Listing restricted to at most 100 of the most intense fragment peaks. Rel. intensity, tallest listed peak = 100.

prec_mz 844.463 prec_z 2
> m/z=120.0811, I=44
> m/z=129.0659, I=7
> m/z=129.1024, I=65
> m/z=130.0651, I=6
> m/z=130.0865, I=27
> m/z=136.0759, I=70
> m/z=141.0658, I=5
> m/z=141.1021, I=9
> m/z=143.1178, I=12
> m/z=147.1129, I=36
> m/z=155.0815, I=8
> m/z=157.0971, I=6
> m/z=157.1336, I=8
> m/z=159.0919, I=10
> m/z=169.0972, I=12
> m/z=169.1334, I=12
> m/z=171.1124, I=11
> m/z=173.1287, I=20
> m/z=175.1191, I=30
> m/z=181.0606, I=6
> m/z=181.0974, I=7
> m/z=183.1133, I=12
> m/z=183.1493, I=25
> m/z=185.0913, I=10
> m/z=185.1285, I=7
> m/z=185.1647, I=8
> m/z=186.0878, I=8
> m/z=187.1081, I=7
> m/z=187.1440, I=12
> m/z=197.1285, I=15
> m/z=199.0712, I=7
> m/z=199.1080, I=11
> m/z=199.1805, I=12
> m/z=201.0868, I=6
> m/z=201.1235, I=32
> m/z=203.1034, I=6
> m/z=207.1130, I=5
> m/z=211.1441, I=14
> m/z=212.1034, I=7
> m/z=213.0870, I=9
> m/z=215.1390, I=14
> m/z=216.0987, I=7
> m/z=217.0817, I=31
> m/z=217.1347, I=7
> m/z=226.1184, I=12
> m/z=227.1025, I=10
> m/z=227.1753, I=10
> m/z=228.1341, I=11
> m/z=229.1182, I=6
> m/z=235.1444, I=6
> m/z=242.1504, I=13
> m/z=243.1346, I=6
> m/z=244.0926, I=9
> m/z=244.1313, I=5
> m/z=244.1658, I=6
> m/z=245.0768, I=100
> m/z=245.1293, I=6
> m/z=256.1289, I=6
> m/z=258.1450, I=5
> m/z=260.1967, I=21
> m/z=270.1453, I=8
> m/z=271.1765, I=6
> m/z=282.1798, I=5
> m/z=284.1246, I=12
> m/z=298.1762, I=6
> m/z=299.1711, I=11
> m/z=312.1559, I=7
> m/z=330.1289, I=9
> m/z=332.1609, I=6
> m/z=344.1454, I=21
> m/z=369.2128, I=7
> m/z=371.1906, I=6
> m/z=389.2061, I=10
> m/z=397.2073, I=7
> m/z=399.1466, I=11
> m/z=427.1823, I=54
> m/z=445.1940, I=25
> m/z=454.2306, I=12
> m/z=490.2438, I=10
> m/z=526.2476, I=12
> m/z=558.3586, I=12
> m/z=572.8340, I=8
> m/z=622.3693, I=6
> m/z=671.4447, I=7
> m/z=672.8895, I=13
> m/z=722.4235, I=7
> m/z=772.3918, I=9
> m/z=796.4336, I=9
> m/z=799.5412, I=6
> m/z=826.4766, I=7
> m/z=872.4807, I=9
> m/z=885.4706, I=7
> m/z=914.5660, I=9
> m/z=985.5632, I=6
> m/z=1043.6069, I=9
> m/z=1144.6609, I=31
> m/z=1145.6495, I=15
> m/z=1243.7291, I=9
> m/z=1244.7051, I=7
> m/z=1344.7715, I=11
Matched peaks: 129.1024 is y_1-H2O, 130.0865 is y_1-NH3, 147.1129 is y_1, 217.0817 is a_2, 245.0768 is b_2, 260.1967 is y_2, 299.1711 is int(INA), 344.1454 is b_3, 427.1823 is b_4-H2O, 445.1940 is b_4, 526.2476 is b_5-H2O, 558.3586 is y_5, 572.8340 is y_10++, 622.3693 is y_11++, 671.4447 is y_6, 672.8895 is y_12++, 722.4235 is y_13++, 799.5412 is y_7, 914.5660 is y_8, 1043.6069 is y_9, 1144.6609 is y_10, 1243.7291 is y_11, 1344.7715 is y_12
Interpretation: DEVTVTEDKINALIK
Chance of being right: 0.99
Modified residues: none | Chemical formula: C73H126N18O27 | Explained intensity: 39% | Cleavages seen: 11 of 14 | Source protein: Large ribosomal subunit protein P1 (Rplp1, P47955) | Species: Mus musculus | Specificity: one end was not made by the enzyme

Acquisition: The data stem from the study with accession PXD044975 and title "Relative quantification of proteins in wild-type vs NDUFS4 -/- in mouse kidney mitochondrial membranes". Taxon: Mus musculus. Kidney mitochondrial membranes (20 µg) digested with trypsin in 0.5% deoxycholate for 48 h; deoxycholate removed by ethyl acetate extraction; nano C18 reverse-phase LC, 84 min gradient; Q Exactive Plus, HCD top-10 DDA, label-free. Conditions of this sample: material: kidney mitochondrial membranes; genotype: wild type; health: healthy; time: age 4-5 weeks. Enzyme used for proteolysis: trypsin. MS2 fragmentation method: HCD.